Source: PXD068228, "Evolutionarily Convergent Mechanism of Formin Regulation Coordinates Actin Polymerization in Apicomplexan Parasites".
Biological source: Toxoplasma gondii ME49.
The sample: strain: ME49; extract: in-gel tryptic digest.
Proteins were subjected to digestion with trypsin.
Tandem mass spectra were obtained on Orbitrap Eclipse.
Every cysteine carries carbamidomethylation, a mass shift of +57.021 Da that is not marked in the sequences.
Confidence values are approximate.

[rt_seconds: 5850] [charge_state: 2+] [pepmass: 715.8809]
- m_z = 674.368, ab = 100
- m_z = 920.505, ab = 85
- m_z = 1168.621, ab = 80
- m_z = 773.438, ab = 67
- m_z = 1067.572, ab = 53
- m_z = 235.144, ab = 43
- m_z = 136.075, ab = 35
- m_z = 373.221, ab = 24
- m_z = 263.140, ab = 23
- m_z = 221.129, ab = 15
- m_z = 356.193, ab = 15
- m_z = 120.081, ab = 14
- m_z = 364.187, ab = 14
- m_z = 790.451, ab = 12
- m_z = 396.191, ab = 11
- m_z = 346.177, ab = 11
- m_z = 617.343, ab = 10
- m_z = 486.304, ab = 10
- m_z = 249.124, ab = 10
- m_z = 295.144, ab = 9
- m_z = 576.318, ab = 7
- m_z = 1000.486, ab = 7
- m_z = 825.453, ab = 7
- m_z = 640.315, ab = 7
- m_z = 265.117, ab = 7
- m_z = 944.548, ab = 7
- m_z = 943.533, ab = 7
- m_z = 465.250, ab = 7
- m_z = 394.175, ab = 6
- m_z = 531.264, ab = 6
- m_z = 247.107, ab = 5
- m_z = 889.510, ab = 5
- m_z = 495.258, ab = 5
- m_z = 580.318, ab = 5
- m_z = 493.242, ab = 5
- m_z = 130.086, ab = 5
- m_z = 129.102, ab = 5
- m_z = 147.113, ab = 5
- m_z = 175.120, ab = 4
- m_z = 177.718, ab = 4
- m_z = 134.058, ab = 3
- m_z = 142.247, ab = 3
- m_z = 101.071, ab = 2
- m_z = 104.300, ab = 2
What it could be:
* VYTFFVGMLPTR (confidence 99%)
Mods: none
Theoretical neutral mass: 1429.7428 Da
Precursor mass error: +3.1 ppm
Intensity explained: 86%
Bond coverage: 9 of 11
Protein: SAG-related sequence SRS44 (SRS44, S8EZL1)
Taxon: Toxoplasma gondii
Assigned peaks: 120.081 (imm. F); 136.075 (imm. Y); 175.120 (y1); 221.129 (int. TF-CO); 235.144 (a2); 247.107 (int. YT-H2O); 249.124 (int. TF); 263.140 (b2); 265.117 (int. YT); 295.144 (int. FF); 346.177 (b3-H2O); 356.193 (y3-NH3); 364.187 (b3); 373.221 (y3); 396.191 (int. TFF); 486.304 (y4); 493.242 (b4-H2O); 495.258 (int. TFFV); 617.343 (y5); 640.315 (b5-H2O); 674.368 (y6); 773.438 (y7); 920.505 (y8); 1067.572 (y9); 1168.621 (y10)